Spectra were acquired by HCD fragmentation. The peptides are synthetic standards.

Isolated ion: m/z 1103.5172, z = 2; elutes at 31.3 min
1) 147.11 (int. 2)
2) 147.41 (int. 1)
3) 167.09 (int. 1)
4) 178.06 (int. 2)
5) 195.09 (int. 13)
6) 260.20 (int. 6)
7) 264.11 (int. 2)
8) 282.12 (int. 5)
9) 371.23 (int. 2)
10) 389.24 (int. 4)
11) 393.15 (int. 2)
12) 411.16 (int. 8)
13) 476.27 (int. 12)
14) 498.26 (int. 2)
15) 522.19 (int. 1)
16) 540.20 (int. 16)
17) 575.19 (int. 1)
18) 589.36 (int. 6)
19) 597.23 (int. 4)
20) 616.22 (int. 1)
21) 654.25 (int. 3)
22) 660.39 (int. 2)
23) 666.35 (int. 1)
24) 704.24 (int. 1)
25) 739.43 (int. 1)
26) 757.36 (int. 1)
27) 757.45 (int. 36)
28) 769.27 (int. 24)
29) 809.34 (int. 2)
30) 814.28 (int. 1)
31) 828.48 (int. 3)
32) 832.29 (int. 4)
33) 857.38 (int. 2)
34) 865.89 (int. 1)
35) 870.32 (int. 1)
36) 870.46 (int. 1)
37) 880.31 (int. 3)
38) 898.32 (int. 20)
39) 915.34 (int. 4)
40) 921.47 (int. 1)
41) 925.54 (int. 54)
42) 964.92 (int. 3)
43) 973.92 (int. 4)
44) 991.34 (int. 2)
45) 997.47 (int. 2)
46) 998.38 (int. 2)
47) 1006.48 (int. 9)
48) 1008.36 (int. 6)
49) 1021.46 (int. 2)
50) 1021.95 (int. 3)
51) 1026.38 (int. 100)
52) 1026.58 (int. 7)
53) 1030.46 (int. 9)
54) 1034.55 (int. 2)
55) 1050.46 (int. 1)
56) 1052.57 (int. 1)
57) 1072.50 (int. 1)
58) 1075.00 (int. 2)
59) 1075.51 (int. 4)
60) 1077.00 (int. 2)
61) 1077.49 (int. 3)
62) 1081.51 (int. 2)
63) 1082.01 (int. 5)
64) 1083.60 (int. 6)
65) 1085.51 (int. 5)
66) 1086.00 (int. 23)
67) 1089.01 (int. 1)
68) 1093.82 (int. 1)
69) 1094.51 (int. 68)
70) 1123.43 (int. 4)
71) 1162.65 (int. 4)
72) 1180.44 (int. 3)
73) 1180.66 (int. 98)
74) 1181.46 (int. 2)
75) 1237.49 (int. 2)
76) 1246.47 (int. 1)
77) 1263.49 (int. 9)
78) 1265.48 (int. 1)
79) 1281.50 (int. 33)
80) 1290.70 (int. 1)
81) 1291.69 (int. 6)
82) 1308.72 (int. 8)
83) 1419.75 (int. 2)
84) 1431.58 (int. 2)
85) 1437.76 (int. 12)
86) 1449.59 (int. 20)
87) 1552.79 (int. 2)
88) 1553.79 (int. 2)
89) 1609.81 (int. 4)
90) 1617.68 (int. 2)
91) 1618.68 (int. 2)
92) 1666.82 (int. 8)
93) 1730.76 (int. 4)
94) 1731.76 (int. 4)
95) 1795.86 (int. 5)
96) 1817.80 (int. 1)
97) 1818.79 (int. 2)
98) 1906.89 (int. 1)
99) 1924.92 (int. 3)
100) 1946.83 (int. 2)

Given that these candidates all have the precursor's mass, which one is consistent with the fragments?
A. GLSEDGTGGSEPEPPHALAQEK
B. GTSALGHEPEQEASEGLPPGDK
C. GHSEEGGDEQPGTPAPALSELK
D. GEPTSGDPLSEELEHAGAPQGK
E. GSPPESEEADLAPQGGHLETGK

C

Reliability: 0.99
What each peak is: 147.11: y1; 167.09: a2; 195.09: b2; 260.20: y2; 264.11: b3-H2O; 282.12: b3; 371.23: y3-H2O; 389.24: y3; 393.15: b4-H2O; 411.16: b4; 476.27: y4; 498.26: PALSE internal; 522.19: b5-H2O; 540.20: b5; 589.36: y5; 597.23: b6; 654.25: b7; 660.39: y6; 739.43: y7-H2O; 757.45: y7; 769.27: b8; 809.34: b17 2+; 828.48: y8; 865.89: b18 2+; 870.32: a9; 880.31: b9-H2O; 898.32: b9; 925.54: y9; 964.92: b20-H2O 2+; 973.92: b20 2+; 997.47: y20-H2O 2+; 998.38: a10; 1006.48: y20 2+; 1008.36: b10-H2O; 1021.46: b21-H2O 2+; 1021.95: b21-NH3 2+; 1026.38: b10; 1026.58: y10; 1030.46: b21 2+; 1075.00: y21 2+; 1075.51: y21 2+ iso1; 1083.60: y11; 1094.51: prec-H2O 2+; 1123.43: b11; 1162.65: y12-H2O; 1180.44: b12; 1180.66: y12; 1263.49: b13-H2O; 1281.50: b13; 1290.70: y13-H2O; 1291.69: y13-NH3; 1308.72: y13; 1419.75: y14-H2O; 1431.58: b15-H2O; 1437.76: y14; 1449.59: b15; 1552.79: y15; 1553.79: y15 iso1; 1609.81: y16; 1617.68: b17; 1618.68: b17 iso1; 1666.82: y17; 1730.76: b18; 1731.76: b18 iso1; 1795.86: y18; 1817.80: b19; 1818.79: b19 iso1; 1906.89: y19-H2O; 1924.92: y19; 1946.83: b20